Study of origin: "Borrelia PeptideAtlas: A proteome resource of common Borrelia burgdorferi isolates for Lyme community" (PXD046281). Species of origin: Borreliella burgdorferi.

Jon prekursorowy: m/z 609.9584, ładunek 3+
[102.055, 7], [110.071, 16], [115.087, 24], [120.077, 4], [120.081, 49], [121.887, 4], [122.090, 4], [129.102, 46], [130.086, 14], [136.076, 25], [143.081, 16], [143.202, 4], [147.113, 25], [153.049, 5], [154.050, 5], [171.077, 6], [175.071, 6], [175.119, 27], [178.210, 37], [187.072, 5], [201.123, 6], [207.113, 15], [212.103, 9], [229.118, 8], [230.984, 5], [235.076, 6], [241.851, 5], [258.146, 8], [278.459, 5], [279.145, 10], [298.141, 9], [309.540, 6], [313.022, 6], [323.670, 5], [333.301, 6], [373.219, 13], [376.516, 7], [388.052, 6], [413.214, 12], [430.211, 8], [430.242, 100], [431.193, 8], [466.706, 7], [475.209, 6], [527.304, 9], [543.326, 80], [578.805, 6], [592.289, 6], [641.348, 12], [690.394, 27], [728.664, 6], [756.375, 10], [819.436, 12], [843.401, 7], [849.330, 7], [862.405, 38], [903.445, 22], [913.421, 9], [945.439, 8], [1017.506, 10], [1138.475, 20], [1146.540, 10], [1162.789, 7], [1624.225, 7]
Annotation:
102.06,immonium E
115.09,a2
120.08,immonium F
143.08,b2
175.12,y1
207.11,y4-NH3++
212.10,b3-H2O
235.08,internal SM[Oxidation]
258.15,internal KE
373.22,y3
413.21,y4-NH3
430.24,y4
543.33,y5
690.39,y6
819.44,y7
843.40,y14++
862.41,b8
945.44,b9-CH4SO
1017.51,y9-CH4SO
1138.48,b10
1146.54,y10-CH4SO
Sequences that fit:
- AASM[Oxidation]LKEDM[Oxidation]EFLGPTR 99%
Mods: oxidation on M4 and oxidation on M9
Calculated mass: 1826.8543 Da
Bond coverage: 8 of 15